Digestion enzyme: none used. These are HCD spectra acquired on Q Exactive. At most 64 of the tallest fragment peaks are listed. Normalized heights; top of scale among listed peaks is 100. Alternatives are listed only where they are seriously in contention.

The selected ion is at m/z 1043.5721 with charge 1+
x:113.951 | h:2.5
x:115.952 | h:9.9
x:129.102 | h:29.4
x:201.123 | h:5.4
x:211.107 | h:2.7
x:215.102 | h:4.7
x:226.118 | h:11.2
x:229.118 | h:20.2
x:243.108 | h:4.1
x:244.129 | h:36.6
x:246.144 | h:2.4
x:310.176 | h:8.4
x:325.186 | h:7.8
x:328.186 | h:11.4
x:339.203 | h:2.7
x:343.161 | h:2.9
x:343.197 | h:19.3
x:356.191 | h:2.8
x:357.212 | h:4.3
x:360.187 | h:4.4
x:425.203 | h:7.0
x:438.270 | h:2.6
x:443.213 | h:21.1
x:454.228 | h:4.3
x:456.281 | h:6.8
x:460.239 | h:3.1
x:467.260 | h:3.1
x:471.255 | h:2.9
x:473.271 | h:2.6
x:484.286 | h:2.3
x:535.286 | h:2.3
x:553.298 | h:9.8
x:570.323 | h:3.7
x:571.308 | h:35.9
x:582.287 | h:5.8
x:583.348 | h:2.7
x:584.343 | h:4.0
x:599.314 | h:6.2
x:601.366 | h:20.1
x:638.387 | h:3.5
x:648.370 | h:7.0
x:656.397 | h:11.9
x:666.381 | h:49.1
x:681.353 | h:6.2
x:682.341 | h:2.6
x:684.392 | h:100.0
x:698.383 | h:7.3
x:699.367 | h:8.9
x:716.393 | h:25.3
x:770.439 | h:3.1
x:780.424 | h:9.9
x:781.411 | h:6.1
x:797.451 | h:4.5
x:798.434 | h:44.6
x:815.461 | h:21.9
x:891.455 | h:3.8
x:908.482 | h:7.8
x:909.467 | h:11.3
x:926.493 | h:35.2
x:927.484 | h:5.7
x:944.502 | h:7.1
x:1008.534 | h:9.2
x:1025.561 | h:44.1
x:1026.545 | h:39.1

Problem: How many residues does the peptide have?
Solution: A total of 9 residues.

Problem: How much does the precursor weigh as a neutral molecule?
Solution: That works out to 1042.565 Da: (m/z − 1.00728) × 1.

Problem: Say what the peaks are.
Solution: 246.144 (y2), 360.187 (y3), 473.271 (y4), 601.366 (y5), 716.393 (y6), 815.461 (y7), 229.118 (b2), 328.186 (b3), 443.213 (b4), 571.308 (b5), 684.392 (b6), 798.434 (b7), 926.493 (b8), 584.343 (y5-NH3), 698.383 (y6-H2O), 699.367 (y6-NH3), 797.451 (y7-H2O), 425.203 (b4-H2O), 553.298 (b5-H2O), 666.381 (b6-H2O), 780.424 (b7-H2O), 781.411 (b7-NH3), 908.482 (b8-H2O), 909.467 (b8-NH3), 201.123 (a2), 656.397 (a6), 770.439 (a7), 1025.561 (parent-H2O), 1026.545 (parent-NH3), 215.102 (internal-VD), 243.108 (internal-NQ), 244.129 (internal-DK), 343.197 (internal-VDK), 356.191 (internal-INQ), 357.212 (internal-DKI), 456.281 (internal-VDKI), 471.255 (internal-DKIN), 484.286 (internal-KINQ)

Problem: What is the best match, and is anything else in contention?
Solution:
1) EVVDKINQV - 99%